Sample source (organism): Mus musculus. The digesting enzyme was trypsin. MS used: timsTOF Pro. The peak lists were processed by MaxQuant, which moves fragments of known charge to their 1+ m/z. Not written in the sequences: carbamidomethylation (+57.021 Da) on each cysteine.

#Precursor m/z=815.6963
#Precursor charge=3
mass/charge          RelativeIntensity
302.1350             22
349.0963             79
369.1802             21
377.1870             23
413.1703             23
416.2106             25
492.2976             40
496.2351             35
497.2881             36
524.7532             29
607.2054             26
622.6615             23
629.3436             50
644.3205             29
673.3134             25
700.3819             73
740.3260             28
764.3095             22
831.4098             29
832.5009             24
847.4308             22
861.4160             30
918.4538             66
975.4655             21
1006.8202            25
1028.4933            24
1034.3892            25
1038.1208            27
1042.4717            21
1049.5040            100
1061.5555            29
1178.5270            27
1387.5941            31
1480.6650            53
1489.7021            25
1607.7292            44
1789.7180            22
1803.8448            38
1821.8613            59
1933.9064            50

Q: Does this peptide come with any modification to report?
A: Modifications to report: none.

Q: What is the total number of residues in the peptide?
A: 21 residues long.

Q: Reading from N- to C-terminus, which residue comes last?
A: R = arginine.

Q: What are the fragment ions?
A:
  492.2976 y4
  629.3436 y5 +H
  700.3819 y6 +A
  831.4098 y7 +M
  416.2106 y7++
  918.4538 y8 +S
  1178.5270 y10 +ME
  740.3260 y13++ +TEA
  1607.7292 y14 +Q
  1821.8613 y16 +TL
  975.4655 y17++ +Q
  349.0963 b3 +MGC
  1803.8448 y16-H2O
  607.2054 b5-NH3

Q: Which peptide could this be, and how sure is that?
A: MGCFQTLQTEAMESMAHGLFR (high, 98%)

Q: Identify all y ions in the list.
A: y4, y5, y6, y7, y8, y10, y13, y14, y16 and y17.

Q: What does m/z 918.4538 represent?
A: m/z 918.4538 is due to y8, that is, the last 8 residues (SMAHGLFR), charge 1+.

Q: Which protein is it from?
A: Dynein axonemal heavy chain 2 (Dnah2, P0C6F1), residues 1284 to 1304.